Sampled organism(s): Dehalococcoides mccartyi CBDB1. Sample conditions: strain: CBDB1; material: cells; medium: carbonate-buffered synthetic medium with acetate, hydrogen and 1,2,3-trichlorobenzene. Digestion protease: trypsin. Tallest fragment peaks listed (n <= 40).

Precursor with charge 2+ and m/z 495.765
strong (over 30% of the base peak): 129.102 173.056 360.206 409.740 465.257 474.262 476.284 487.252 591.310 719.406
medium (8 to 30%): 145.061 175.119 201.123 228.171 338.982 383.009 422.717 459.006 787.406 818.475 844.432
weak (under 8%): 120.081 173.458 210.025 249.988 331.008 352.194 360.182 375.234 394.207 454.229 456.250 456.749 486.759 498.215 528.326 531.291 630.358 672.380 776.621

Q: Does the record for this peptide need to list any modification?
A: Yes, it is modified: carbamylation on the N-terminus.

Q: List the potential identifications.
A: [+43.0058]-EVKDTSLR (confidence 0.90)

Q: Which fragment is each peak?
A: a1 (145.061), b1 (173.056), y1 (175.119), internal-SL (201.123), internal-VK (228.171), y6²⁺ (360.206), y3 (375.234), y7²⁺ (409.740), y4 (476.284), precursor-H2O²⁺ (486.759), precursor-NH3²⁺ (487.252), b4-NH3 (498.215), y5 (591.310), y6 (719.406), y7 (818.475)

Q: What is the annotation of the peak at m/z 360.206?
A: That's y6²⁺ at m/z 360.206, in other words the last 6 residues (KDTSLR), charge 2+.